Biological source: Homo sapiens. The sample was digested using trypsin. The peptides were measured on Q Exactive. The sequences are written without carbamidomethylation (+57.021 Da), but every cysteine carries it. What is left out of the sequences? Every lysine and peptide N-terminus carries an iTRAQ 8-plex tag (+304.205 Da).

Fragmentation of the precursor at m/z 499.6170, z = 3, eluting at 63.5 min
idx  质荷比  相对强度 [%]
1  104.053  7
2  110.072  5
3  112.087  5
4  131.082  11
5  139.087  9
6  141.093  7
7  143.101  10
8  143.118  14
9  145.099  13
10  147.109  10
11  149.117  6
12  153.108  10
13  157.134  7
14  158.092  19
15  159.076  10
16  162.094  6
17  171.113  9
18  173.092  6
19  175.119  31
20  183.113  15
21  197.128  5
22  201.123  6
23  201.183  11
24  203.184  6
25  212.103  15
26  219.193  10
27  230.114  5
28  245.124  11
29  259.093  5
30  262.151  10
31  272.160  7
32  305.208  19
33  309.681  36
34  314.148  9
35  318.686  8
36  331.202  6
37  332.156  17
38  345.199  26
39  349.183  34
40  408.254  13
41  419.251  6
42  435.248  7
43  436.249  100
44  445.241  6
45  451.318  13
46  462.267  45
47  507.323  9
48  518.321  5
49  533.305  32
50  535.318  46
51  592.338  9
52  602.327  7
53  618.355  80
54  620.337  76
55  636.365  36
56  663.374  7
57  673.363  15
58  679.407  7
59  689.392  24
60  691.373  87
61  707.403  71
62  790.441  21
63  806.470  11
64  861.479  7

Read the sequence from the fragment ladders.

Precursor (3+) at m/z 499.6170: neutral mass 1495.829 Da.

Here is the y series, read from the C-terminus and starting from water plus a proton (19.018):
y1 175.119: +156.101 = R
y2 262.151: +87.032 = S
y3 349.183: +87.032 = S
y4 462.267: +113.084 = L/I
y5 533.305: +71.038 = A
y6 620.337: +87.032 = S
y7 691.373: +71.036 = A
y8 790.441: +99.068 = V
y9 861.479: +71.038 = A
Taking the last y ion from MH+ leaves 635.36 = a gap, not read here

b ions, from the N-terminus, starting at a proton (1.007):
b1 436.249: +435.242 = M with the terminal +304.21
b2 535.318: +99.069 = V
b3 636.365: +101.047 = T
b4 707.403: +71.038 = A
b5 806.470: +99.067 = V

Sequence matched: MVTAVASALSSR (theoretical mass 1495.834 Da). These steps cannot tell L from I.

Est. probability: 0.99
Fragment ions: 436.249 (b1); 691.373 (y7); 618.355 (b3-H2O); 620.337 (y6); 707.403 (b4); 535.318 (b2); 462.267 (y4); 636.365 (b3); 349.183 (y3); 533.305 (y5); 175.119 (y1); 689.392 (b4-H2O); 790.441 (y8); 158.092 (y1-NH3); 332.156 (y3-NH3); 673.363 (y7-H2O); 183.113 (int VT-H2O); 212.103 (int ASA-H2O); 143.118 (int AV-CO); 408.254 (a1); 131.082 (int AS-CO); 806.470 (b5); 245.124 (y2-NH3); 262.151 (y2); 159.076 (int AS); 507.323 (a2); 171.113 (int AV); 861.479 (y9); 272.160 (int VTA); 104.053 (immonium M); 602.327 (y6-H2O); 679.407 (a4); 445.241 (y4-NH3); 173.092 (int TA); 201.123 (int VT); 112.087 (immonium R-NH3); 230.114 (int ASA)